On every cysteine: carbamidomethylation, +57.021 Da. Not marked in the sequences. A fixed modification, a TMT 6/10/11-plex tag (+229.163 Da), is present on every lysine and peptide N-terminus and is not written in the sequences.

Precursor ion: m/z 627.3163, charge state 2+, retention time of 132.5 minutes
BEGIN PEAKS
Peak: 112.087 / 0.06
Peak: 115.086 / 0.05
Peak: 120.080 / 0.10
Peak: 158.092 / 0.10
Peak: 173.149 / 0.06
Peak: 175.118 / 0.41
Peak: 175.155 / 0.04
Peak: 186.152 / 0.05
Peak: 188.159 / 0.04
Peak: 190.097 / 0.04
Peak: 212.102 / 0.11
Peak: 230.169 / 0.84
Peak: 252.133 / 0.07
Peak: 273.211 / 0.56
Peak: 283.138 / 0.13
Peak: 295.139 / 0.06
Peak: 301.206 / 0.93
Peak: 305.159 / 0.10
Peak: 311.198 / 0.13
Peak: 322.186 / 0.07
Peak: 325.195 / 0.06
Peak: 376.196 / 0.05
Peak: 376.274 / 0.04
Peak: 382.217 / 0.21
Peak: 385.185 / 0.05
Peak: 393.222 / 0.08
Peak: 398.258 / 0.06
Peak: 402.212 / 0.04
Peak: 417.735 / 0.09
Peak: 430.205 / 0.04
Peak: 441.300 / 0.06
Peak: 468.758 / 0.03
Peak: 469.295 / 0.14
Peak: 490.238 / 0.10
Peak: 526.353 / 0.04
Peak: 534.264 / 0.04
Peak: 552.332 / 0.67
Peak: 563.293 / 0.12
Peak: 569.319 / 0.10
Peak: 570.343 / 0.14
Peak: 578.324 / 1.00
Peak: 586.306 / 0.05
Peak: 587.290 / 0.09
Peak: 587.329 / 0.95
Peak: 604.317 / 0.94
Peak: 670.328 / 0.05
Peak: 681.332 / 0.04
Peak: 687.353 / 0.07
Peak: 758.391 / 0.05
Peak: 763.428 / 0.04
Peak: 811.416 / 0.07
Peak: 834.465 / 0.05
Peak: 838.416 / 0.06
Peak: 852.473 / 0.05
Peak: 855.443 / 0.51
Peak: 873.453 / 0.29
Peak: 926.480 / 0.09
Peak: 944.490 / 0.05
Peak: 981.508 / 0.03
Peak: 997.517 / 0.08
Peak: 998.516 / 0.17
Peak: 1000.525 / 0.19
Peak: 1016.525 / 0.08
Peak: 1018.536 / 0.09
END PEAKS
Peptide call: APAT(ph)PNAFR (almost certain)
Modified residues: phosphorylation on T4 | Molecular formula: C50[13C]4H86N14[15N]O17P | Theoretical neutral mass: 1252.6168 Da | Explained intensity: 66% | Bonds covered: 7 of 8 | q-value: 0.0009 | Protein's organism: Chlamydomonas reinhardtii | Observed mass: 1252.618 Da | Residues whose order the peaks leave open: P5-N6
Fragment annotation:
* 112.087 = imm. R-NH3
* 120.080 = imm. F
* 158.092 = y1-NH3
* 175.118 = y1
* 212.102 = internal PN
* 230.169 = whole tag
* 273.211 = a1
* 283.138 = internal PNA
* 301.206 = b1
* 305.159 = y2-NH3
* 322.186 = y2
* 376.196 = y3-NH3
* 393.222 = y3
* 398.258 = b2
* 430.205 = internal PNAF
* 441.300 = a3
* 469.295 = b3
* 490.238 = y4-NH3
* 552.332 = b4-H3PO4
* 578.324 = parent-H3PO4++
* 587.290 = y5-NH3
* 604.317 = y5
* 687.353 = y6-H3PO4
* 758.391 = y7-H3PO4
* 763.428 = b6-H3PO4
* 834.465 = b7-H3PO4
* 855.443 = y8-H3PO4

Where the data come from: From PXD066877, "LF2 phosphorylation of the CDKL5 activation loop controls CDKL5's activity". Sample origin: Chlamydomonas reinhardtii. Sample conditions: method: TMT 6-plex, Q Exactive Plus. The sample was digested using trypsin. Fragmentation technique: HCD.